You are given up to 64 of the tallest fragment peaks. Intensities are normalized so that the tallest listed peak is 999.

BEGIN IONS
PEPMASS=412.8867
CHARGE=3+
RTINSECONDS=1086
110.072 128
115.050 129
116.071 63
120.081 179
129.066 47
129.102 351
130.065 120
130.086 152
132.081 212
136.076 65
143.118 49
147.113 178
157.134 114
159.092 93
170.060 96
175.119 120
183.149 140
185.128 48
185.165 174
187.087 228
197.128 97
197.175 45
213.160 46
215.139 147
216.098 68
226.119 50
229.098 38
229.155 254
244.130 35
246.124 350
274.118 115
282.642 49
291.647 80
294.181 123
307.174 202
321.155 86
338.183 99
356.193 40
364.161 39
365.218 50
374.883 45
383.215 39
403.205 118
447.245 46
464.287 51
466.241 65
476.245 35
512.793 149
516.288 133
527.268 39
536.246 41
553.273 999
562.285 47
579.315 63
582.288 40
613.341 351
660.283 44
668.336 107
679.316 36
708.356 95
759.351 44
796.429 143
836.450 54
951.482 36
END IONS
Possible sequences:
1. IATDKEDVAFK (99%)
Modifications: none; Molecular formula: C55H89N13O19; Theoretical neutral mass: 1235.6398 Da; Precursor error: -1.2 ppm; Share of listed intensity explained: 21%; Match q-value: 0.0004; From protein: Malate dehydrogenase, cytoplasmic (MDH1, P40925); Residues: 69-79; Taxon: Homo sapiens; Precursor neutral mass: 1235.638 Da; Residues whose order the peaks leave open: none
Assigned peaks:
ion	m/z
imm(F)	120.08
y1-H2O	129.10
y1-NH3	130.09
y1	147.11
a2	157.13
b2	185.13
y2	294.18
y3	365.22
y4	464.29
y8 2+	476.25
y10 2+	562.29
y5	579.32
y6	708.36
y7	836.45
y8	951.48

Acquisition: Taxonomy: Homo sapiens. Sample details: material: sputum. Digestion protease: trypsin. The spectra were recorded on Q Exactive HF.